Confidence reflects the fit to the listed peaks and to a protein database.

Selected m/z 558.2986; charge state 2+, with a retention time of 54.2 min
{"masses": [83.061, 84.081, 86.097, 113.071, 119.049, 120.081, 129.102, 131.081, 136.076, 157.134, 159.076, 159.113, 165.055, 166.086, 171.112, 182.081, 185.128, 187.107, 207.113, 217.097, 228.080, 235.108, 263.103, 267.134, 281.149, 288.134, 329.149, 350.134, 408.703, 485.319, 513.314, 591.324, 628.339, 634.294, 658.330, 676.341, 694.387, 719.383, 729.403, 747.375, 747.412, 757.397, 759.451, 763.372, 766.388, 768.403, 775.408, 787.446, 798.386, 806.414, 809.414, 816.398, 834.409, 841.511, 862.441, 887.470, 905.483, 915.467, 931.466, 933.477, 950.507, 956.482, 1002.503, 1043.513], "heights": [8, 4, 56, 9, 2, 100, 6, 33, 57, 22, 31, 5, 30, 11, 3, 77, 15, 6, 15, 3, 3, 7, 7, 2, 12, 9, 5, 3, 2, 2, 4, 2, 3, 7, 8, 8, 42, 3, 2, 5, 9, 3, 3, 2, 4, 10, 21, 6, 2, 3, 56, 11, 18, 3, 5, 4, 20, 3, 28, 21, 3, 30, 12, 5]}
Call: IAYSRPVYF
Confidence in the match: 99%
Modifications: none
Chemical formula: C55H78N12O13
Theoretical neutral mass: 1114.5811 Da
Bonds covered: 6 of 8
Ion assignments: y1 = 166.086 | y2 = 329.149 | y6 = 768.403 | y7 = 931.466 | y8 = 1002.503 | b2 = 185.128 | b5 = 591.324 | b7 = 787.446 | b8 = 950.507 | b8-17 = 933.477 | a2 = 157.134 | a7 = 759.451 | imm. L/I = 86.097 | imm. F = 120.081 | imm. Y = 136.076
Probable second peptide in the scan: ASFDGRISVY (2+), giving b2 = 159.076 | y1 = 182.081 | y2 = 281.149 | b6 = 634.294 | y6 = 694.387 | b7 = 747.375 | y7 = 809.414 | b8 = 834.409 | y8 = 956.482 | y9 = 1043.513

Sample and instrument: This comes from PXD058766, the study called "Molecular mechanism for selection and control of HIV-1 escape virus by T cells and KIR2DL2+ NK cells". The study covers Homo sapiens and Human immunodeficiency virus 1. The study examines how HLA-C*12:02-restricted CD8+ T cells select an HIV-1 Pol escape mutant (PolV472A) and how KIR2DL2+ NK cells recognise cells infected with it. HLA class I immunopeptidomes were profiled from CD4.221-C*12:02 cells infected with wild-type NL4-3 or the PolV472A mutant virus, each sample split into odd and even HPLC fraction pools. Conditions of this sample: strain: CD4.221-C*12:02; material: B lymphoblastoid cells; treatment: HIV-1 NL4-3 PolV472A infection; genotype: virus Pol V472A mutant; time: 3 days post infection; extract: HLA class I peptides (W6/32 immunoprecipitation); fraction: odd fraction pool. No protease digestion was performed before the peptides were measured. Recorded on Q Exactive HF.